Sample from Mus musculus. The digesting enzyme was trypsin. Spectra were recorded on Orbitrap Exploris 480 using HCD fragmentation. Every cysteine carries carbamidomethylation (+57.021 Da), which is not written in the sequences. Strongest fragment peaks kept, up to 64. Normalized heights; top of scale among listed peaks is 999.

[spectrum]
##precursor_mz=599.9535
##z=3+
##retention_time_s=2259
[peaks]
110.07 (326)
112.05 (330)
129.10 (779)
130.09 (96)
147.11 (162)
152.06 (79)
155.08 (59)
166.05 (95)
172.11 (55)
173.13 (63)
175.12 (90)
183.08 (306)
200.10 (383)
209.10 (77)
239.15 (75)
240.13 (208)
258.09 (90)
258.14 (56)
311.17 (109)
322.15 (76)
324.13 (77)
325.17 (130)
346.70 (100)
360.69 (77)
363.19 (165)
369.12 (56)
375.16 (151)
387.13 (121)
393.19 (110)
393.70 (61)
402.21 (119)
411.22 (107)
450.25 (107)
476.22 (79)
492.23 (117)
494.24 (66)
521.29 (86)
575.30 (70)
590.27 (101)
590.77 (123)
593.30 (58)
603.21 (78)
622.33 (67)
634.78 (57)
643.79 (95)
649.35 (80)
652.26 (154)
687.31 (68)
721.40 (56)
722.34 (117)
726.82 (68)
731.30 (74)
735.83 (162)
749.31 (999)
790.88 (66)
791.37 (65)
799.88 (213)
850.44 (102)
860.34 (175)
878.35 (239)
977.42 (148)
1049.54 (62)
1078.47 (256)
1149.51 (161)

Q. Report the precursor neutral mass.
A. The expression (m/z − 1.00728) × 3 evaluates to 1796.839 Da.

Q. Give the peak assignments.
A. 110.07 imm. H, 129.10 y1-H2O, 130.09 y1-NH3, 147.11 y1, 172.11 a2, 183.08 b2-NH3, 200.10 b2, 209.10 internal-HA, 258.09 internal-PC, 258.14 y2-H2O, 311.17 b3-NH3, 322.15 internal-PSH, 325.17 b6 2+, 360.69 b7 2+, 363.19 y3, 369.12 internal-EPC-H2O, 375.16 y6 2+, 387.13 internal-EPC, 393.19 internal-PSHA, 402.21 b8-H2O 2+, 411.22 b8 2+, 450.25 internal-KPSH, 492.23 y4, 494.24 internal-PSHAT, 593.30 internal-PSHATV, 603.21 internal-PCESE, 634.78 y11-H2O 2+, 643.79 y11 2+, 649.35 b6, 652.26 y5, 687.31 y12 2+, 726.82 y13-H2O 2+, 731.30 y6-H2O, 735.83 y13 2+, 749.31 y6, 790.88 y14-H2O 2+, 791.37 y14-NH3 2+, 799.88 y14 2+, 860.34 y7-H2O, 878.35 y7, 977.42 y8, 1049.54 b10, 1078.47 y9, 1149.51 y10

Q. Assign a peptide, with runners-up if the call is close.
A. AQKPSHATVEPCESEK
ID confidence: firm, 99%

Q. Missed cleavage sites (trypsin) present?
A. No missed cleavages.

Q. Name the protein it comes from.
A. A kinase anchor protein 9 (Akap9, E9QQ10), residues 1026 to 1041.

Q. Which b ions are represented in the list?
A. b2, b6, b7, b8 and b10.